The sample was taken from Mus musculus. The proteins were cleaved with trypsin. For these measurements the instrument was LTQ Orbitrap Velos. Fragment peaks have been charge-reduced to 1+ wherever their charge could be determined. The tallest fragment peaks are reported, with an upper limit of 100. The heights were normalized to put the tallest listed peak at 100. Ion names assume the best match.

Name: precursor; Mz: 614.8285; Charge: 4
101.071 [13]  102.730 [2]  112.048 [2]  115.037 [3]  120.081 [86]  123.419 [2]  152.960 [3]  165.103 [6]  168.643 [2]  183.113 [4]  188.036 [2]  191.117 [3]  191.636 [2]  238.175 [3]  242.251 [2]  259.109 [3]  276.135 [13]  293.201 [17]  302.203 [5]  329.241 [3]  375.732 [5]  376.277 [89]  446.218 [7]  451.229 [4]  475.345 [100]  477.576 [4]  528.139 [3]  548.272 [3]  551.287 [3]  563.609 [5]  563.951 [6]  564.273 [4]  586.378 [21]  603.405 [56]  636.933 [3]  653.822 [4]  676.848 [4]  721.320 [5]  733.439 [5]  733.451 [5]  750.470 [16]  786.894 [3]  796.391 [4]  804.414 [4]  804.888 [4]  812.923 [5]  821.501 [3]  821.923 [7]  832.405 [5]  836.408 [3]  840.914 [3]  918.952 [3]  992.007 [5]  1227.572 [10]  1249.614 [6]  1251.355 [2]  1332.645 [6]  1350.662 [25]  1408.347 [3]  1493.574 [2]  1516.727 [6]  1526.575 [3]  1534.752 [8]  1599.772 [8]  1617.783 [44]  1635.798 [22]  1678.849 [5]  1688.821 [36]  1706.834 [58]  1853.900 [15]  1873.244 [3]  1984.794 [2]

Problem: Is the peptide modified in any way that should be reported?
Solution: Yes: a TMT 6/10/11-plex tag on K4, oxidation on M8 and a TMT 6/10/11-plex tag on K17.

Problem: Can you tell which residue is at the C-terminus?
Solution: Lysine, i.e. K.

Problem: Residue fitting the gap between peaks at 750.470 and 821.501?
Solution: The gap is 71.031, which matches alanine (A), residue mass 71.037.

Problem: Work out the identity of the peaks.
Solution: 376.277 is y1 +K(tmt), 475.345 is y2 +V, 238.175 is y2++, 603.405 is y3 +Q, 302.203 is y3++, 750.470 is y4 +F, 821.501 is y5 +A, 1249.614 is b8, 1350.662 is b9 +T, 1534.752 is b11 +PS, 1635.798 is b12 +T, 1706.834 is b13 +A, 1853.900 is b14 +F, 586.378 is y3-NH3, 733.451 is y4-NH3, 1332.645 is b9-H2O, 1516.727 is b11-H2O, 1617.783 is b12-H2O, 1688.821 is b13-H2O, 918.952 is b14-NH3++, 276.135 is internal FQ, 101.071 is immonium Q, 120.081 is immonium F

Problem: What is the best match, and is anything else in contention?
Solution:
#1 YVHK(tmt)DETM(ox)TPSTAFQVK(tmt) (98%)